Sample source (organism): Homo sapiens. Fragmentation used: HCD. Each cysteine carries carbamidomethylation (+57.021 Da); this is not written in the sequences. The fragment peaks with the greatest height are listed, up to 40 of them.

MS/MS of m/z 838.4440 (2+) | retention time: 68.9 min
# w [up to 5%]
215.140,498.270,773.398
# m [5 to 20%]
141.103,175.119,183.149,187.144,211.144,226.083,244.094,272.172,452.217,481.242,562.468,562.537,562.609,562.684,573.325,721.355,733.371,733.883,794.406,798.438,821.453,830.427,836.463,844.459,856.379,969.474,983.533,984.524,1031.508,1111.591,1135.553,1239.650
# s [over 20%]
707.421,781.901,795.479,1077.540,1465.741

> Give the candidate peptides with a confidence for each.
LPPEQQFEPPLQPR
Match confidence: confident

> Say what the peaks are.
y1 (175.12), y2 (272.17), y6 (707.42), y7 (836.46), y8 (983.53), y9 (1111.59), y10 (1239.65), y12 (1465.74), y12 2+ (733.37), y13 2+ (781.90), b2 (211.14), b8 (969.47), a2 (183.15), int PPEQ (452.22)

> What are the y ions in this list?
y1, y2, y6, y7, y8, y9, y10, y12 and y13.

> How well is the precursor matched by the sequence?
Referenced to the computed m/z of 838.4438, the error is +0.3 ppm.